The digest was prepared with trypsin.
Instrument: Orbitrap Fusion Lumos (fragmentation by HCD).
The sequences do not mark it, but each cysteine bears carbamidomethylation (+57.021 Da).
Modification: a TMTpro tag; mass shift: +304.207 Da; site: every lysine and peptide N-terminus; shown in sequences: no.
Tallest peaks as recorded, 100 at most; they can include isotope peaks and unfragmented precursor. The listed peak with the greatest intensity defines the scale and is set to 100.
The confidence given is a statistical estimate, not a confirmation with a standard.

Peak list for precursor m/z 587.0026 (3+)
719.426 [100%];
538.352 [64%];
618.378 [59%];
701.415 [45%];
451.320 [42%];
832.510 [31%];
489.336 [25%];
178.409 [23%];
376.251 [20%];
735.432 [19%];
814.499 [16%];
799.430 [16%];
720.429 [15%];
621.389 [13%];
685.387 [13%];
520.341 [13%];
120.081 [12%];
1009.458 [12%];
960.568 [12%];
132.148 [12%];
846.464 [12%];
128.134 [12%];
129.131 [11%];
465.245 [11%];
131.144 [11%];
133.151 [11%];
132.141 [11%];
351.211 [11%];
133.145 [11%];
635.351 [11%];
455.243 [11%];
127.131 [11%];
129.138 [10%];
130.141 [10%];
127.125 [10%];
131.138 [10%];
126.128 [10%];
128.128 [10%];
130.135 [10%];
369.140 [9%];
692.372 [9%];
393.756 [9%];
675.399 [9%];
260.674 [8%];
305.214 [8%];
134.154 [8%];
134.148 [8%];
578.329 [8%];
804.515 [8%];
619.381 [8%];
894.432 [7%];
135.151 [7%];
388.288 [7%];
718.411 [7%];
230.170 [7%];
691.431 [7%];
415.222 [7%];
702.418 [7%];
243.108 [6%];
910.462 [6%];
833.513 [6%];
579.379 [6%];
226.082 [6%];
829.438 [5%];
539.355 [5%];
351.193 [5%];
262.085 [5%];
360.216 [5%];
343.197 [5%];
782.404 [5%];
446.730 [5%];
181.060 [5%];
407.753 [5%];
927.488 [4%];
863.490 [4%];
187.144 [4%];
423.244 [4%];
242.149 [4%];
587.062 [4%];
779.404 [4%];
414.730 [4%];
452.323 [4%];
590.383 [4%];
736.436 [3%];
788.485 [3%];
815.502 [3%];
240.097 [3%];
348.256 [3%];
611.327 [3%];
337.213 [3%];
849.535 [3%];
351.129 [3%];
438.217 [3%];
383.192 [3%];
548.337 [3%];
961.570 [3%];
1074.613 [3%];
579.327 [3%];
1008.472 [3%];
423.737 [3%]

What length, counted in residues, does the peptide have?
Number of residues: 10.

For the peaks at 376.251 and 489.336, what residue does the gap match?
The two peaks differ by 113.085; this matches leucine or isoleucine (L/I), residue mass 113.084.

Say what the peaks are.
y1 = 451.320 | y2 = 538.352 | y3 = 685.387 | y3^2 = 343.197 | y4 = 799.430 | y5 = 927.488 | y9^2 = 692.372 | b1 = 376.251 | b2 = 489.336 | b3 = 618.378 | b4 = 719.426 | b5 = 832.510 | b6 = 960.568 | b7 = 1074.613 | y2-H2O = 520.341 | y2-H2O^2 = 260.674 | y3-CH4SO = 621.389 | y4-CH4SO = 735.432 | y4-NH3 = 782.404 | y5-CH4SO = 863.490 | y5-NH3 = 910.462 | y5-H2O^2 = 455.243 | b4-H2O = 701.415 | b5-H2O = 814.499 | a1 = 348.256 | a3 = 590.383 | a4 = 691.431 | a5 = 804.515 | internal-IQ = 242.149 | internal-QN = 243.108 | internal-NM[Oxidation] = 262.085 | intact tag = 305.214 | reporter ion = 126.128 | reporter ion = 127.125 | reporter ion = 127.131 | reporter ion = 128.128 | reporter ion = 128.134 | reporter ion = 129.131 | reporter ion = 129.138 | reporter ion = 130.135 | reporter ion = 130.141 | reporter ion = 131.138 | reporter ion = 131.144 | reporter ion = 132.141 | reporter ion = 132.148 | reporter ion = 133.145 | reporter ion = 133.151 | reporter ion = 134.148 | reporter ion = 134.154 | reporter ion = 135.151 | y1 iso1 = 452.323 | y2 iso1 = 539.355 | b3 iso1 = 619.381 | b4-H2O iso1 = 702.418 | b4 iso1 = 720.429 | y4-CH4SO iso1 = 736.436 | b5-H2O iso1 = 815.502 | b5 iso1 = 833.513 | b6 iso1 = 961.570

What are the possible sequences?
ALETIQNM[Oxidation]SK
Reliability: 99%

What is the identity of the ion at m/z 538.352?
At m/z 538.352 the ion is y2, which denotes the last 2 residues (SK), charge 1+.

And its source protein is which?
26S proteasome non-ATPase regulatory subunit 11 (PSMD11, O00231), residues 400 to 409.